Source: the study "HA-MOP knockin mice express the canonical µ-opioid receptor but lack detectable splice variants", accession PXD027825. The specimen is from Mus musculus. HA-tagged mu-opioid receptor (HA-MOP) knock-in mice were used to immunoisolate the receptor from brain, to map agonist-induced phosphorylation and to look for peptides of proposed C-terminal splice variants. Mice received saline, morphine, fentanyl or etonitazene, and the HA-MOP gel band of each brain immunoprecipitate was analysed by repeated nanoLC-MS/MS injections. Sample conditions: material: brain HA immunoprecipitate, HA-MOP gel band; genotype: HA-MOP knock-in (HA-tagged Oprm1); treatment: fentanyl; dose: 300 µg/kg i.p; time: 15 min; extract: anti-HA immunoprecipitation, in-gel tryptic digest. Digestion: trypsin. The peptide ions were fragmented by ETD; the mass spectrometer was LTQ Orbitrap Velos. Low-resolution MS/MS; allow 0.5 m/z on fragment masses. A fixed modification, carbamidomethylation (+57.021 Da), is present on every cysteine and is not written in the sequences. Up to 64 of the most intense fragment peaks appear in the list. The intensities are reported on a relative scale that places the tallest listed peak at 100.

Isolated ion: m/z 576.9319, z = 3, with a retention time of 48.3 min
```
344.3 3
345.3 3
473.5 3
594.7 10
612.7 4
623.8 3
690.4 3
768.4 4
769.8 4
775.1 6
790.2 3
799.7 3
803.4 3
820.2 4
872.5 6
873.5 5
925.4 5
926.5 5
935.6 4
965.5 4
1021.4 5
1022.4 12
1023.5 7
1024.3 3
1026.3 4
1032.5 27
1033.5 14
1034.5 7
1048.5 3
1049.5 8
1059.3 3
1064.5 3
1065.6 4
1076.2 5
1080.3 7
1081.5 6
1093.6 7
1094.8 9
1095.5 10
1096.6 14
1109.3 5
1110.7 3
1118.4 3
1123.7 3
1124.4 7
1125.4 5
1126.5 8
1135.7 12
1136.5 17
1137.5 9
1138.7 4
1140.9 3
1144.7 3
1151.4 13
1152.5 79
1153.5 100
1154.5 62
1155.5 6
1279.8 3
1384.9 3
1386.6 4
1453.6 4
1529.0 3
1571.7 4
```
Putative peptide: ATSSSSSSSGVGMSVGQGR 0.90
PTMs: none
Elemental formula: C65H113N23O30S
Explained intensity: 2%
Cleavages seen: 3 of 18
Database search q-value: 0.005
Protein: Lamin-B2 (Lmnb2, P21619)
Position in protein: 395-413
Observed mass: 1727.774 Da
Order taken from the database: A1-S3, S4-G16, Q17-G18
Assignments:
* 1453.6 = z16
* 1386.6 = c16
* 1571.7 = c18